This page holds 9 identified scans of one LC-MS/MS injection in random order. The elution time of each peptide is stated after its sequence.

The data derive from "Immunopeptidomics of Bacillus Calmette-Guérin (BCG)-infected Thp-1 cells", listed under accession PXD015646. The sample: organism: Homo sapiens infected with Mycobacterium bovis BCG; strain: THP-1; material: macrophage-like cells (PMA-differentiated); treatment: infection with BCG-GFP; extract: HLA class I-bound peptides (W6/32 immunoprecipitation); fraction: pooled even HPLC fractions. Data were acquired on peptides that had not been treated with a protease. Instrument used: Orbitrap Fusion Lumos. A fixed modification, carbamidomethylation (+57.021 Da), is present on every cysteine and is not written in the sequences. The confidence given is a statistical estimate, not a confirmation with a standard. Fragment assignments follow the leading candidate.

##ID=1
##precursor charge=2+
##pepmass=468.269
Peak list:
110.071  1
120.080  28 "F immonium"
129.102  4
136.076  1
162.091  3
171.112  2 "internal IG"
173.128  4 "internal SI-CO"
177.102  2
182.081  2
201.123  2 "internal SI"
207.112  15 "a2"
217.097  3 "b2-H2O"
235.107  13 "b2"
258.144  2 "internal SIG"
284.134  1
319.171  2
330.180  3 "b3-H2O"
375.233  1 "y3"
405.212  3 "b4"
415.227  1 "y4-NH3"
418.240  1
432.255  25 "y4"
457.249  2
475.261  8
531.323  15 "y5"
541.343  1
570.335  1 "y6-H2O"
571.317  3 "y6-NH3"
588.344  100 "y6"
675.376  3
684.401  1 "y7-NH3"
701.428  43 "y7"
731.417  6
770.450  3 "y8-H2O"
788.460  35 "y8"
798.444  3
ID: FSIGVGSRL
Posterior probability: 99%
Eluted at 58.9 min

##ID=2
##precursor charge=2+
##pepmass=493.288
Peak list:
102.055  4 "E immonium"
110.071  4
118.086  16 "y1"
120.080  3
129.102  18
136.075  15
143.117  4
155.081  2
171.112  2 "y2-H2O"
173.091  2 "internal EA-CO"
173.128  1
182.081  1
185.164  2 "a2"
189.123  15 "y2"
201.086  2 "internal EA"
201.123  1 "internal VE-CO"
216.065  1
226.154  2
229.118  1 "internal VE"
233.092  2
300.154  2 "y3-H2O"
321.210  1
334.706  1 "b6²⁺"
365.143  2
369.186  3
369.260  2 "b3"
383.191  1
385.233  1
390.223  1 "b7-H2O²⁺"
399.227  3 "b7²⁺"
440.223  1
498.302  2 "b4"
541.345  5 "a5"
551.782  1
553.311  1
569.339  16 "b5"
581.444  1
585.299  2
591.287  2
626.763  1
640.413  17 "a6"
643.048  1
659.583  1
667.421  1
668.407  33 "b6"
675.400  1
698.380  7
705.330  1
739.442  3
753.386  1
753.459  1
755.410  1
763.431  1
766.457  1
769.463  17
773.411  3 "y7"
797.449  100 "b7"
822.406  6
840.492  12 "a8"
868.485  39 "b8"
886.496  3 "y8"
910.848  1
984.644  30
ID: VLREAVEAV
Posterior probability: 99%
Eluted at 45.1 min

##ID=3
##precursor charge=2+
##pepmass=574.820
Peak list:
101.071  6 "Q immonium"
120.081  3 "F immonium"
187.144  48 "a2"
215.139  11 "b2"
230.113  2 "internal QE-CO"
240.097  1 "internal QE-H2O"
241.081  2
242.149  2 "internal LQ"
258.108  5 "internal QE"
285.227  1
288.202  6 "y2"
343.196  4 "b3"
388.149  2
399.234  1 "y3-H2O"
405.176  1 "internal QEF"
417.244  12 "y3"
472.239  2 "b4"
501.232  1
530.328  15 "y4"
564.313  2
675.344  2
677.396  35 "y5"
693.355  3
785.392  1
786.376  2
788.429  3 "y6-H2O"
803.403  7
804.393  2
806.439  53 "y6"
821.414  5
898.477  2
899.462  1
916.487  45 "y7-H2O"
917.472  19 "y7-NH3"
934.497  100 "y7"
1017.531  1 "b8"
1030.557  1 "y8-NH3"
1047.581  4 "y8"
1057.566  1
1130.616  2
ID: TLQEFLERI
Posterior probability: 99%
Eluted at 80.8 min

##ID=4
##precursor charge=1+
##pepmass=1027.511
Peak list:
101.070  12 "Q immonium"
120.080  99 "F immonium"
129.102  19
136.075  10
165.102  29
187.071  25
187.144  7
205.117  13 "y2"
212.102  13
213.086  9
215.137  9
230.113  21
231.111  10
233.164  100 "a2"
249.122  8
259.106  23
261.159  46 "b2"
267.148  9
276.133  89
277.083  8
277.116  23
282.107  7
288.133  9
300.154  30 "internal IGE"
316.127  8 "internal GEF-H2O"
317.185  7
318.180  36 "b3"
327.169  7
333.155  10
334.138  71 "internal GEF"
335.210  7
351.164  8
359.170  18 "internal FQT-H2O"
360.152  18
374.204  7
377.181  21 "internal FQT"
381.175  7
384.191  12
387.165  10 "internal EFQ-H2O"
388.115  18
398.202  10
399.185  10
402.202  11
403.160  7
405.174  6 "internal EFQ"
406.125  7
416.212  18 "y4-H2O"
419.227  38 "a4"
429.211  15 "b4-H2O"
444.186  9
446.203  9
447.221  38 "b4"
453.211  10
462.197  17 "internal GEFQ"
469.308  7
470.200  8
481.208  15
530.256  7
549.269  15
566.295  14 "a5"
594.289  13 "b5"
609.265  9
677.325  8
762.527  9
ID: FIGEFQTSV
Posterior probability: 98%
Eluted at 74.7 min

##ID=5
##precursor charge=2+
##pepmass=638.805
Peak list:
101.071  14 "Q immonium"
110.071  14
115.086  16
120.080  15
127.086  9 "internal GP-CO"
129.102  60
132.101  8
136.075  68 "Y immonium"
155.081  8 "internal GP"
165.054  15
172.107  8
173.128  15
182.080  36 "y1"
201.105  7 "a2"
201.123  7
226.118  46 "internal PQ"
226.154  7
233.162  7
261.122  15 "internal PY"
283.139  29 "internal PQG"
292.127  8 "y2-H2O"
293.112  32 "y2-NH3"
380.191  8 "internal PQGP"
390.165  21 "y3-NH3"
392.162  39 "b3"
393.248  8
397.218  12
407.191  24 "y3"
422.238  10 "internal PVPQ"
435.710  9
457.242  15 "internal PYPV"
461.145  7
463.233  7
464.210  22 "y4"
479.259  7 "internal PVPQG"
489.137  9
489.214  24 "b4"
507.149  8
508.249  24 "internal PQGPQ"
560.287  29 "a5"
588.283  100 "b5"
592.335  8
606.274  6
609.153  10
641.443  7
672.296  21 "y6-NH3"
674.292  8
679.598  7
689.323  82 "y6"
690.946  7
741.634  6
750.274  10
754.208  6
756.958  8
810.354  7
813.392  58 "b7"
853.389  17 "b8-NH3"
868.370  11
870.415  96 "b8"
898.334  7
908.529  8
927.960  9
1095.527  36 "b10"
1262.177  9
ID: MPYPVPQGPQY
Posterior probability: 98%
Eluted at 70.0 min

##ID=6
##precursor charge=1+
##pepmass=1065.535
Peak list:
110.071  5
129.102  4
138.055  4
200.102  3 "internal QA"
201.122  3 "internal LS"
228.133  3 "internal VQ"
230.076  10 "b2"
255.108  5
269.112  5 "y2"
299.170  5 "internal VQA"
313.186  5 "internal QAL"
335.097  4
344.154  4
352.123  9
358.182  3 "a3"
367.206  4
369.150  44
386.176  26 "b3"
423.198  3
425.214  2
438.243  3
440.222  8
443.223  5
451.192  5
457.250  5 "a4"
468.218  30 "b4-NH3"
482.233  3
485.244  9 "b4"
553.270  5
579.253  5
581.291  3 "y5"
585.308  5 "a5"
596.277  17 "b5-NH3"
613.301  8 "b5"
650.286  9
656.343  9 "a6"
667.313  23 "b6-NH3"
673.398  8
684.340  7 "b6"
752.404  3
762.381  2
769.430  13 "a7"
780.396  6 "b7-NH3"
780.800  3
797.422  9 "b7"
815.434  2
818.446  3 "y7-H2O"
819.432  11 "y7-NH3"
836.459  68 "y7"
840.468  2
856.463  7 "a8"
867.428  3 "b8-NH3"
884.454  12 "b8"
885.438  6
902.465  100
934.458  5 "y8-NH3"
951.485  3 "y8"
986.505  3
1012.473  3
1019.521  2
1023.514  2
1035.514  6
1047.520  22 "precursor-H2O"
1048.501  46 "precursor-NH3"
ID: NDRVQALSY
Posterior probability: 99%
Eluted at 43.5 min

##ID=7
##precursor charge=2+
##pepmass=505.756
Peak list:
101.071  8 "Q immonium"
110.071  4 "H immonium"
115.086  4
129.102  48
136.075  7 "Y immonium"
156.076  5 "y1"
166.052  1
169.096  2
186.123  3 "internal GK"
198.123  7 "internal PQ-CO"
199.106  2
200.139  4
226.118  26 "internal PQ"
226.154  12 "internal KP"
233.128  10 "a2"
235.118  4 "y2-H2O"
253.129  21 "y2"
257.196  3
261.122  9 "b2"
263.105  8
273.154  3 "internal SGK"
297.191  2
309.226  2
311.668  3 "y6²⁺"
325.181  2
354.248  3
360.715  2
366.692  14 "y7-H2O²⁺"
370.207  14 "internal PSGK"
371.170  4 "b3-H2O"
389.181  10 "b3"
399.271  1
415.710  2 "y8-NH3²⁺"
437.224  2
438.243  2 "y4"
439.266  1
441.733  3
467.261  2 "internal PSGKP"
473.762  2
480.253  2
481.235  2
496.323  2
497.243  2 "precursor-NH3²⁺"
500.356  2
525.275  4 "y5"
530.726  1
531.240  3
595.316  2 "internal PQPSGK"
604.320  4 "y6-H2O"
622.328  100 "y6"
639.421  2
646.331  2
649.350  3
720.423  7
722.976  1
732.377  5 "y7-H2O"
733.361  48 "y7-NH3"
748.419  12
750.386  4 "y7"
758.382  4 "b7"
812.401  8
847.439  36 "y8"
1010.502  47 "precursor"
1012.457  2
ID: YPQPSGKPH
Posterior probability: 99%
Eluted at 24.8 min

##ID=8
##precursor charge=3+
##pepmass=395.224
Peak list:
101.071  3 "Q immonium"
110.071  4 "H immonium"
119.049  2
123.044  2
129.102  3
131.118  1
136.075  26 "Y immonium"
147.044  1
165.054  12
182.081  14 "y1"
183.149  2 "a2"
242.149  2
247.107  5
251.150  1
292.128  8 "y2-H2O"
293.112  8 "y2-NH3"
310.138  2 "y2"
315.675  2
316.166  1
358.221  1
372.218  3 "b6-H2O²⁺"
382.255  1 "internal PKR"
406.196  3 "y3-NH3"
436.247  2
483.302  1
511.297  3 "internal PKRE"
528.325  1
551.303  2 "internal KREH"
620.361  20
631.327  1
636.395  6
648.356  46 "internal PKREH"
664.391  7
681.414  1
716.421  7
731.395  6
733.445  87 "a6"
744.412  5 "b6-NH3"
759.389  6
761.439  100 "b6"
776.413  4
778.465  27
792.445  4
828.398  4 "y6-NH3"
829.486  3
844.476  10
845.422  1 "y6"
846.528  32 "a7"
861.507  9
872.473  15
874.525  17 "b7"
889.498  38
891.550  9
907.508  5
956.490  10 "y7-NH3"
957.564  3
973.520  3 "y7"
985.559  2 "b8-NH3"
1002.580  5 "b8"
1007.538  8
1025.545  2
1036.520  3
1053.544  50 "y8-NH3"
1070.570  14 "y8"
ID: LPKREHLQY
Posterior probability: 99%
Eluted at 29.6 min

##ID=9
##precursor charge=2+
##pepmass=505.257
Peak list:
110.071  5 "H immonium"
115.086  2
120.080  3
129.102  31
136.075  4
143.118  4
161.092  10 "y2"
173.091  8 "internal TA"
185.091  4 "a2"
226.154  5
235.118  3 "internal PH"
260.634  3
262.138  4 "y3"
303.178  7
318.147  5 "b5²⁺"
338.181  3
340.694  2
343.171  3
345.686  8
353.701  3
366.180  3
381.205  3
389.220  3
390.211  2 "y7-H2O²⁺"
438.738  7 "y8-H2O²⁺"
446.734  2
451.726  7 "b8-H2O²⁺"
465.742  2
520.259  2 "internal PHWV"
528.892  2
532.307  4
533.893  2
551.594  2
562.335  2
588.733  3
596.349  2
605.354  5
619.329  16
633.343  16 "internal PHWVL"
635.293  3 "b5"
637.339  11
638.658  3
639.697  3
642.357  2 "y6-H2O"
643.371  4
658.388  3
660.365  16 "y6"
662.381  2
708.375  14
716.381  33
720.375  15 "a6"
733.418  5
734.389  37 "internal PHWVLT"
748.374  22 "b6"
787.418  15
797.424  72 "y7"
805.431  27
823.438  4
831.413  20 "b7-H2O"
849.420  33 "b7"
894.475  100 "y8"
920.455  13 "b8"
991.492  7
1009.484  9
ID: DPHWVLTAA
Posterior probability: 99%
Eluted at 28.2 min